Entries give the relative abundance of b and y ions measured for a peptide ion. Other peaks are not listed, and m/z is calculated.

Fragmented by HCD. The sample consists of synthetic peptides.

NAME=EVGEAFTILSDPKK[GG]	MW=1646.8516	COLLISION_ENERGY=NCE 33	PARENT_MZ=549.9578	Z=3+
| MZ | Relative | annotation |
| :-: | :-: | :-: |
| 229.118 | 4 | b2 |
| 243.655 | 3 | y3 2+ |
| 261.156 | 9 | y1 |
| 286.140 | 2 | b3 |
| 389.251 | 5 | y2 |
| 401.227 | 2 | y6 2+ |
| 486.303 | 100 | y3 |
| 601.330 | 8 | y4 |
| 633.288 | 2 | b6 |
| 688.362 | 31 | y5 |
| 734.336 | 5 | b7 |
| 801.446 | 34 | y6 |
| 847.420 | 2 | b8 |
| 914.531 | 9 | y7 |
| 1015.578 | 6 | y8 |

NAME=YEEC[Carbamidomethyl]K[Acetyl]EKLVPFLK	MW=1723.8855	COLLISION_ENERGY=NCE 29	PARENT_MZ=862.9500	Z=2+
| MZ | Relative | annotation |
| :-: | :-: | :-: |
| 147.113 | 13 | y1 |
| 260.197 | 21 | y2 |
| 293.113 | 13 | b2 |
| 407.265 | 6 | y3 |
| 422.156 | 6 | b3 |
| 504.318 | 100 | y4 |
| 561.760 | 2 | b8 2+ |
| 572.360 | 2 | y9 2+ |
| 582.186 | 3 | b4 |
| 603.386 | 11 | y5 |
| 652.376 | 15 | y10 2+ |
| 659.821 | 4 | b10 2+ |
| 716.471 | 8 | y6 |
| 716.897 | 30 | y11 2+ |
| 733.355 | 3 | b11 2+ |
| 752.292 | 5 | b5 |
| 781.418 | 11 | y12 2+ |
| 789.897 | 2 | b12 2+ |
| 844.565 | 9 | y7 |
| 881.335 | 9 | b6 |
| 973.608 | 10 | y8 |
| 1009.430 | 5 | b7 |
| 1122.514 | 22 | b8 |
| 1143.714 | 6 | y9 |
| 1221.582 | 59 | b9 |
| 1303.744 | 5 | y10 |
| 1432.787 | 6 | y11 |
| 1465.703 | 9 | b11 |
| 1578.787 | 5 | b12 |

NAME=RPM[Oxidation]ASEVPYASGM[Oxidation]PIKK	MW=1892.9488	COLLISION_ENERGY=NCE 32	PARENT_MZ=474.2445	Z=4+
| MZ | Relative | annotation |
| :-: | :-: | :-: |
| 147.113 | 7 | y1 |
| 201.102 | 3 | b3 2+ |
| 243.176 | 4 | y4 2+ |
| 254.161 | 9 | b2 |
| 275.208 | 10 | y2 |
| 280.136 | 2 | b5 2+ |
| 344.658 | 2 | b6 2+ |
| 369.867 | 21 | y10 3+ |
| 388.292 | 1 | y3 |
| 388.720 | 4 | y7 2+ |
| 394.192 | 2 | b7 2+ |
| 401.197 | 5 | b3 |
| 424.239 | 9 | y8 2+ |
| 472.234 | 9 | b4 |
| 485.345 | 24 | y4 |
| 505.771 | 10 | y9 2+ |
| 554.297 | 37 | y10 2+ |
| 559.266 | 10 | b5 |
| 603.831 | 2 | y11 2+ |
| 688.308 | 100 | b6 |
| 776.433 | 15 | y7 |
| 787.377 | 24 | b7 |
| 847.471 | 23 | y8 |
| 1010.534 | 9 | y9 |

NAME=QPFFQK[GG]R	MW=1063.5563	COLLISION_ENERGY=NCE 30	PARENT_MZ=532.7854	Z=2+
| MZ | Relative | annotation |
| :-: | :-: | :-: |
| 175.119 | 36 | y1 |
| 226.119 | 2 | b2 |
| 346.696 | 11 | y4 2+ |
| 373.187 | 2 | b3 |
| 417.257 | 44 | y2 |
| 420.230 | 14 | y5 2+ |
| 468.756 | 22 | y6 2+ |
| 520.255 | 4 | b4 |
| 545.315 | 89 | y3 |
| 648.314 | 2 | b5 |
| 692.384 | 70 | y4 |
| 839.452 | 100 | y5 |
| 890.452 | 3 | b6 |
| 936.505 | 6 | y6 |

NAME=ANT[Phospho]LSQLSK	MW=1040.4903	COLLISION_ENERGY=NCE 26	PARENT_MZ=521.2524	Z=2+
| MZ | Relative | annotation |
| :-: | :-: | :-: |
| 147.113 | 12 | y1 |
| 186.087 | 39 | b2 |
| 234.145 | 28 | y2 |
| 347.229 | 14 | y3 |
| 367.101 | 19 | b3 |
| 475.287 | 13 | y4 |
| 480.185 | 3 | b4 |
| 485.734 | 11 | y8 2+ |
| 562.320 | 100 | y5 |
| 567.217 | 2 | b5 |
| 675.404 | 36 | y6 |
| 808.360 | 2 | b7 |
| 856.418 | 19 | y7 |
| 970.461 | 2 | y8 |

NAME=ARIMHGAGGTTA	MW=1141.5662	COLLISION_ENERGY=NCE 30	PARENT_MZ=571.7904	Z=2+
| MZ | Relative | annotation |
| :-: | :-: | :-: |
| 191.103 | 56 | y2 |
| 228.146 | 8 | b2 |
| 333.679 | 27 | b6 2+ |
| 341.230 | 8 | b3 |
| 369.197 | 39 | b7 2+ |
| 397.708 | 41 | b8 2+ |
| 426.219 | 100 | b9 2+ |
| 472.270 | 36 | b4 |
| 476.743 | 82 | b10 2+ |
| 527.267 | 42 | b11 2+ |
| 534.252 | 7 | y7 |
| 536.272 | 13 | y11 2+ |
| 609.329 | 66 | b5 |
| 666.350 | 21 | b6 |
| 671.311 | 20 | y8 |
| 737.388 | 32 | b7 |
| 794.409 | 18 | b8 |
| 851.430 | 31 | b9 |
| 952.478 | 25 | b10 |

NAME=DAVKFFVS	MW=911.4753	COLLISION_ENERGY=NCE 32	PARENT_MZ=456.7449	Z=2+
| MZ | Relative | annotation |
| :-: | :-: | :-: |
| 106.050 | 93 | y1 |
| 187.071 | 57 | b2 |
| 205.118 | 25 | y2 |
| 286.140 | 24 | b3 |
| 414.235 | 22 | b4 |
| 561.303 | 72 | b5 |
| 627.350 | 20 | y5 |
| 708.372 | 100 | b6 |
| 726.419 | 12 | y6 |
| 807.440 | 8 | b7 |